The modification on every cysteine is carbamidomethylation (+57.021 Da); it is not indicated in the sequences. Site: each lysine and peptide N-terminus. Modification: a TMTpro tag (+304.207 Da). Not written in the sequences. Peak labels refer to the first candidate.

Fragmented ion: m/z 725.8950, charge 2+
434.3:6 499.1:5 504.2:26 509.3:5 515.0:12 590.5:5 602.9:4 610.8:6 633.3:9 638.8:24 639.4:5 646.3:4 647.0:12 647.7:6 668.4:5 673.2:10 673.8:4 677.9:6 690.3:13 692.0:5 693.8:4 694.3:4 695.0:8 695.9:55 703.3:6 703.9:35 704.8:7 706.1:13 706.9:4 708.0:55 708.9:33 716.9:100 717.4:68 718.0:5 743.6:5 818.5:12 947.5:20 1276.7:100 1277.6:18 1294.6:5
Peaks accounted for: 504.2 (y4) | 633.3 (y5 +E) | 509.3 (y8(2+) +RVE) | 434.3 (b1 +E) | 590.5 (b2 +R) | 818.5 (b4 +VE) | 947.5 (b5 +E) | 1276.7 (b8 +ITD) | 638.8 (b8(2+)) | 716.9 (precursor-H2O(2+)) | 1277.6 (b8 M+1)
Interpretation: ERVEEITDR (99%)
Formula: C54[13C]7H104N16[15N]2O22; Calculated mass: 1449.7748 Da; Precursor mass error: +0.4 ppm; Explained intensity: 45%; Backbone bonds with an ion: 5 of 8; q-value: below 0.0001; Protein's organism: Streptomyces formicae

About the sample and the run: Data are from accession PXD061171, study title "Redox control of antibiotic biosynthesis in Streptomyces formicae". Organism: Streptomyces formicae. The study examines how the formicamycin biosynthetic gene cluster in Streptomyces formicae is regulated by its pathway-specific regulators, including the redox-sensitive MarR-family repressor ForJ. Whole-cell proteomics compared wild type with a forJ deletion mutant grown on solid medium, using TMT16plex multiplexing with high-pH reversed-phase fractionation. The sample: material: whole-cell biomass; medium: SFM agar; time: 5 days growth. The proteins were cleaved with trypsin. Mass spectrometer Orbitrap Eclipse, fragmentation CID. Fragments were measured at unit resolution, so match them within 0.5 m/z.